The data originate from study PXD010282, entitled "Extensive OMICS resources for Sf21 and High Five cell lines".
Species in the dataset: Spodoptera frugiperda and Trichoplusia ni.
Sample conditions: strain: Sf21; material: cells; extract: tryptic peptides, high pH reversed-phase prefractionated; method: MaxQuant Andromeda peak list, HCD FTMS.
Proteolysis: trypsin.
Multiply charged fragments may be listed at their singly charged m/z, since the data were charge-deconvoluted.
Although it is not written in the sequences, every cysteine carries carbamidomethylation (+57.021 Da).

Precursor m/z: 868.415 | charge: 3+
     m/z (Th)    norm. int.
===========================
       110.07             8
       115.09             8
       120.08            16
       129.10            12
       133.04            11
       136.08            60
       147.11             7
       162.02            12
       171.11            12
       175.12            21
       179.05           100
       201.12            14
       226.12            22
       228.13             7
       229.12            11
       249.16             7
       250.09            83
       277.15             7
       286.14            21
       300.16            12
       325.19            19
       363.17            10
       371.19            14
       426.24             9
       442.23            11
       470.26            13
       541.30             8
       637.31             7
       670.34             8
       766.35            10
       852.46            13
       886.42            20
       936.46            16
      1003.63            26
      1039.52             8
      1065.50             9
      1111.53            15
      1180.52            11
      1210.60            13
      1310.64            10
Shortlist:
1. APTRPITDQSQDIDEGLEEFWR - probable
Elemental formula: C113H171N31O40
Calculated mass: 2602.2300 Da
Cleavages seen: 9 of 21
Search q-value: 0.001
Neutral mass: 2602.223 Da
Peaks accounted for: y1 175.12, F immonium 120.08, y7 936.46, b8 852.46, y9 1180.52, b12 1310.64, y5 766.35, y8 1065.50, b4 426.24, y4 637.31